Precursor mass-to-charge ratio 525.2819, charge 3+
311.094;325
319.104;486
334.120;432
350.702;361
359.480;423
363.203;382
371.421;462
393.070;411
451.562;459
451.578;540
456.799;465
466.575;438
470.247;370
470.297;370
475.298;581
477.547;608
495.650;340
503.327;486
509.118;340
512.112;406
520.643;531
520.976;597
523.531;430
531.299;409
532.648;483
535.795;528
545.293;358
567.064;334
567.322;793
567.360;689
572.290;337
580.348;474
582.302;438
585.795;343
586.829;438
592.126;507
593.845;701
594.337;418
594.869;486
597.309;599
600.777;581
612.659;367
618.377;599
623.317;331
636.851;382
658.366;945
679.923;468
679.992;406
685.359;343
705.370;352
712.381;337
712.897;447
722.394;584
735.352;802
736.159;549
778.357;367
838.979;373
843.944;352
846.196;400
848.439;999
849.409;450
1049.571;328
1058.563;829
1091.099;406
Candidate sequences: {"MQAGKPILYSYFR": 0.90}
Chemical formula: C74H112N18O18S
Calculated monoisotopic mass: 1572.8123 Da
Precursor error: +7.4 ppm
Intensity explained: 15%
Protein: Maleylacetoacetate isomerase (Gstz1, Q9WVL0)
Location: 1-13
Species: Mus musculus
Observed mass: 1572.824 Da
Order taken from the database: M1-G4, P6-I7, Y11-R13
Peak annotations:
311.094;325 ?
319.104;486 ?
334.120;432 ?
350.702;361 ?
359.480;423 ?
363.203;382 ?
371.421;462 ?
393.070;411 ?
451.562;459 ?
451.578;540 ?
456.799;465 ?
466.575;438 ?
470.247;370 ?
470.297;370 ?
475.298;581 ?
477.547;608 ?
495.650;340 ?
503.327;486 ?
509.118;340 ?
512.112;406 ?
520.643;531 ?
520.976;597 ?
523.531;430 ?
531.299;409 ?
532.648;483 ?
535.795;528 ?
545.293;358 b10 2+
567.064;334 ?
567.322;793 ?
567.360;689 ?
572.290;337 y4
580.348;474 ?
582.302;438 ?
585.795;343 ?
586.829;438 ?
592.126;507 ?
593.845;701 y9 2+
594.337;418 ?
594.869;486 ?
597.309;599 ?
600.777;581 ?
612.659;367 ?
618.377;599 ?
623.317;331 ?
636.851;382 ?
658.366;945 ?
679.923;468 ?
679.992;406 ?
685.359;343 ?
705.370;352 ?
712.381;337 ?
712.897;447 y12-H2O 2+
722.394;584 ?
735.352;802 y5
736.159;549 ?
778.357;367 ?
838.979;373 ?
843.944;352 ?
846.196;400 ?
848.439;999 y6
849.409;450 ?
1049.571;328 ?
1058.563;829 y8
1091.099;406 ?

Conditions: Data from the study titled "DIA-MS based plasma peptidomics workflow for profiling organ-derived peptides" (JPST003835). The sample under study is from Mus musculus. The sample: material: liver; extract: endogenous peptide extract. Enzyme: none (no digestion step). The mass spectrometer used for acquisition was timsTOF HT.